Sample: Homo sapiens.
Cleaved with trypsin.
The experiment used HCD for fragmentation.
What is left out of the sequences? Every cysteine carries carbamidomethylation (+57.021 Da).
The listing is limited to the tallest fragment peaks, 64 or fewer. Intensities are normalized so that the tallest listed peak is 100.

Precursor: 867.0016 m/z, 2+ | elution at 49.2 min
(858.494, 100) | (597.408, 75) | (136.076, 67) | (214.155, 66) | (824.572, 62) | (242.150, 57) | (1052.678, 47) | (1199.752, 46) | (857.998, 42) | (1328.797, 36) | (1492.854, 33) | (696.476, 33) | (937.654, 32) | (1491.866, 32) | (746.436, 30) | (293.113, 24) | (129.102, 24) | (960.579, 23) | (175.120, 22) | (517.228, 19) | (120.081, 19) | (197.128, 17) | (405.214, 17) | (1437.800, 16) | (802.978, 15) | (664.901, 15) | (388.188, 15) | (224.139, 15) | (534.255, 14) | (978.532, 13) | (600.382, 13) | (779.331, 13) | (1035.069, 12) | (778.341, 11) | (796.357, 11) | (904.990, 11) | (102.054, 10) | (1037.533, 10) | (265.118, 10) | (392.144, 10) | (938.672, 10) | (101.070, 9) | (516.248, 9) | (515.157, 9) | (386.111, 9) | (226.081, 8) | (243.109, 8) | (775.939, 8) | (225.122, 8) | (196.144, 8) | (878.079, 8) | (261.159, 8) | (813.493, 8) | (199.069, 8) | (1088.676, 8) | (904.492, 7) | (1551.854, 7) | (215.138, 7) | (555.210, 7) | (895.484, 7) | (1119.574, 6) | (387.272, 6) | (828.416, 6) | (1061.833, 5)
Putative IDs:
  QLYEFDIKVPLLVR, 99%
PTMs: none
Chemical formula: C83H133N19O21
Calculated mass: 1731.9923 Da
Bonds covered: 11 of 13
Protein: N-acetylglucosamine-6-sulfatase (GNS, P15586)
Residues: 342-355
Species: Homo sapiens
Residues whose order the peaks leave open: P10-L11, L12-V13
Fragment matches: 101.070: a1; 102.054: imm. E; 120.081: imm. F; 136.076: imm. Y; 175.120: y1; 197.128: VP internal; 214.155: a2; 224.139: b2-18; 225.122: b2-17; 242.150: b2; 265.118: YE-28 internal; 293.113: YE internal; 387.272: y3; 388.188: b3-17; 392.144: EFD internal; 405.214: b3; 516.248: b4-18; 517.228: b4-17; 534.255: b4; 555.210: YEFD internal; 597.408: y5; 600.382: y10^2+; 664.901: y11^2+; 696.476: y6; 746.436: y12^2+; 778.341: b6-18; 779.331: b6-17; 796.357: b6; 802.978: y13^2+; 824.572: y7; 857.998: precursor-18^2+; 858.494: precursor-17^2+; 937.654: y8; 1037.533: b8; 1052.678: y9; 1119.574: b9-17; 1199.752: y10; 1328.797: y11; 1491.866: y12